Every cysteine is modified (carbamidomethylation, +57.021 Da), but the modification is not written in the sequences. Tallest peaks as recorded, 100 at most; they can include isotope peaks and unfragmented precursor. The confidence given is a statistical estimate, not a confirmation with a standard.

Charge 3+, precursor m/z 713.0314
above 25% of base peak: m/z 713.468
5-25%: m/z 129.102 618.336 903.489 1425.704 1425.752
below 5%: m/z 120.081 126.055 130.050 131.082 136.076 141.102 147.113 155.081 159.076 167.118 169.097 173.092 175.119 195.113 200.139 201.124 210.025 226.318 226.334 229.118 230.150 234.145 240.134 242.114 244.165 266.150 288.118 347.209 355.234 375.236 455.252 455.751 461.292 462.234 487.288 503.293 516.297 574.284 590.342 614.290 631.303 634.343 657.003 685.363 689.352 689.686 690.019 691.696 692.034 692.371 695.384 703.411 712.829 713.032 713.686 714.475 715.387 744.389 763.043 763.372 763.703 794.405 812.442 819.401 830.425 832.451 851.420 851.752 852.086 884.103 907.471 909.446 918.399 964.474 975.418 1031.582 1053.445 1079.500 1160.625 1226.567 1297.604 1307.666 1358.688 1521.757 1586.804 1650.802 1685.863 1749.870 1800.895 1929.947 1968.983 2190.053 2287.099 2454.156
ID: ASTKVEVDM[+15.9949]EKAESLQVTR [0.99]
Elemental formula: C88H153N25O34S
Monoisotopic mass: 2136.0732 Da
Error: -0.4 ppm
Matched intensity: 17%
Bond coverage: 14 of 18
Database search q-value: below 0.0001
Precursor neutral mass: 2136.072 Da
Explained peaks: a(2) = 131.082, b(2) = 159.076, y(1) = 175.119, b(3)-18 = 242.114, int. AES = 288.118, y(3) = 375.236, b(5) = 487.288, y(4) = 503.293, y(9)^2 = 516.297, y(18)^3 = 689.352, y(18)^3 M+1 = 689.686, y(18)^3 M+2 = 690.019, prec-64^3 = 691.696, prec-64^3 M+1 = 692.034, prec-64^3 M+2 = 692.371, y(6) = 703.411, prec^3 = 713.032, b(8) = 830.425, y(7) = 832.451, y(8) = 903.489, y(9) = 1031.582, y(10) = 1160.625, y(11) = 1307.666, y(12)-64 = 1358.688, y(13) = 1521.757, y(14)-64 = 1586.804, y(14) = 1650.802, y(15)-64 = 1685.863, y(15) = 1749.870

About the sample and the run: Sample origin: Rattus norvegicus. Sample details: strain: Brown Norway; material: visual cortex; treatment: orchiectomy. The digestion used trypsin. Recorded on Orbitrap Exploris 480.